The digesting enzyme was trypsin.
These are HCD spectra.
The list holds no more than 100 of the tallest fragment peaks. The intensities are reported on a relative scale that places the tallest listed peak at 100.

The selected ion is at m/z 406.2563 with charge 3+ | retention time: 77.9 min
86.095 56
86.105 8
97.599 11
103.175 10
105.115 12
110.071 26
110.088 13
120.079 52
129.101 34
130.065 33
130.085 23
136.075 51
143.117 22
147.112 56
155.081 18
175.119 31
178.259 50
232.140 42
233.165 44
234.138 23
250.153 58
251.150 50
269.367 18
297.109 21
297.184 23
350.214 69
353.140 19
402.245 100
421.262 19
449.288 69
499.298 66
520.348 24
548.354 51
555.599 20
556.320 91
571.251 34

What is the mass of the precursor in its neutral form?
Neutral mass: 1215.747 Da; formula: (m/z − 1.00728) × 3.

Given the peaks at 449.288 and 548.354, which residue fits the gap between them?
Between the peaks lies a gap of 99.066, matching valine (V), for which the residue mass is 99.068.

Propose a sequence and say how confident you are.
IHVVVIGPGLGR, probability 0.99

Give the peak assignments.
L/I immonium	86.095
H immonium	110.071
int GP	155.081
y1	175.119
y2	232.140
y5^2+	250.153
b2	251.150
y4	402.245
b4	449.288
y5	499.298
b5	548.354
y6	556.320

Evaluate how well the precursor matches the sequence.
The calculated value is m/z 406.2557, and the resulting error is +1.6 ppm.

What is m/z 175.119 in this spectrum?
The identity of the m/z 175.119 peak is y1: the last residue (R), charge 1+.